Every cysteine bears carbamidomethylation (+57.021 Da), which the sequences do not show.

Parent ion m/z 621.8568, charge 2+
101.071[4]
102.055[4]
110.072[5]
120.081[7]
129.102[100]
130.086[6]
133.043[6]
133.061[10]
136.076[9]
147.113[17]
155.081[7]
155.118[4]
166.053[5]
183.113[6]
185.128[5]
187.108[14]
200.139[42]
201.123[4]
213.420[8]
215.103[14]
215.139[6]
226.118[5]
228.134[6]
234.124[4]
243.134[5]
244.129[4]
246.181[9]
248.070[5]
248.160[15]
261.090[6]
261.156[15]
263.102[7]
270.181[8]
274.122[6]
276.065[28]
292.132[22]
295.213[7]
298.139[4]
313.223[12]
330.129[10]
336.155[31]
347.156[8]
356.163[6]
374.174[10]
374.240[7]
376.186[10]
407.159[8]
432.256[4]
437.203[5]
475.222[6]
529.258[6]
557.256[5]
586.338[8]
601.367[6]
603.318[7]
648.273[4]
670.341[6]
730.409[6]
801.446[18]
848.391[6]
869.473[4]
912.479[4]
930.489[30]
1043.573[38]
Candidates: {"AKIEAENLLNK": 0.99}
Modifications: none; Molecular formula: C54H95N15O18; Monoisotopic mass: 1241.6980 Da; Protein: Chaperone SurA (surA, Q5ZYR3); Taxon: Legionella pneumophila; Precursor neutral mass: 1241.699 Da; Residues whose order the peaks leave open: N7-L8
Fragment assignments:
ion	m/z
imm E	102.055
y1-H2O	129.102
y1-NH3	130.086
y1	147.113
b2-NH3	183.113
b2	200.139
y2-NH3	244.129
y2	261.156
b3-H2O	295.213
b3	313.223
internal EAE	330.129
y3	374.240
y10²⁺	586.338
y5	601.367
y6	730.409
y7	801.446
b8	869.473
y8-H2O	912.479
y8	930.489
y9	1043.573

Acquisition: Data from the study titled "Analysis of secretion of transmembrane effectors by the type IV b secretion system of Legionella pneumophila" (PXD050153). Organism of origin: Legionella pneumophila. Enzyme used for proteolysis: trypsin. Tandem mass spectra were obtained on Q Exactive by means of HCD fragmentation.